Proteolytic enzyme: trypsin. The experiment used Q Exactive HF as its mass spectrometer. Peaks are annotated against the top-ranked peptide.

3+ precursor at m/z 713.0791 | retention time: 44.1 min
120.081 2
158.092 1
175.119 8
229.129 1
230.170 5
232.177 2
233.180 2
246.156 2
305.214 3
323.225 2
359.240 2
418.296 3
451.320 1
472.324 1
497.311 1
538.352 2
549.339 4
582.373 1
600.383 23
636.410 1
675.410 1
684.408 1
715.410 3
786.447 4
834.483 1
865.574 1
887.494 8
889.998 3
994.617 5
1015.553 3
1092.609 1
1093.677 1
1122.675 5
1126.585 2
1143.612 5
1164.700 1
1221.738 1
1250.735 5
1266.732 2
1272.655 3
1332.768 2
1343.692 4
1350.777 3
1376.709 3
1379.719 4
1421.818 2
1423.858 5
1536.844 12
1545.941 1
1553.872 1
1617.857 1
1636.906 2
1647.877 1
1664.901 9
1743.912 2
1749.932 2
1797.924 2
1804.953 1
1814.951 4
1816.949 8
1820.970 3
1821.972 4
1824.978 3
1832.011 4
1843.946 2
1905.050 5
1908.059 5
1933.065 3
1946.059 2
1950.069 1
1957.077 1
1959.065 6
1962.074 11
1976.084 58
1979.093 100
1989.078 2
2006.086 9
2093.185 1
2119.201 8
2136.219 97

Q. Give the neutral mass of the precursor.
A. 2136.215 Da, the result of (m/z minus 1.00728) times 3.

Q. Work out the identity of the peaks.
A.
m/z 175.12: y1
m/z 246.16: y2
m/z 359.24: y3
m/z 472.32: y4
m/z 600.38: y5
m/z 715.41: y6
m/z 786.45: y7
m/z 887.49: y8
m/z 1015.55: y9
m/z 1143.61: y10
m/z 1272.66: y11
m/z 1343.69: y12
m/z 865.57: b3
m/z 994.62: b4
m/z 1122.68: b5
m/z 1250.74: b6
m/z 890.00: b11++
m/z 158.09: y1-NH3
m/z 229.13: y2-NH3
m/z 1126.59: y10-NH3
m/z 305.21: intact tag

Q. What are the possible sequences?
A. [TMTpro]-GK[TMTpro]AEQQTADQLLAR (0.99)

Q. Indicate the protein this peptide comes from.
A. Laminin subunit gamma-1 (Lamc1, F1MAA7), residues 1326 to 1339 (shared; other genes: 1).

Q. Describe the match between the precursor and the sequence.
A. Calculation gives m/z 713.0789, hence an error of +0.3 ppm.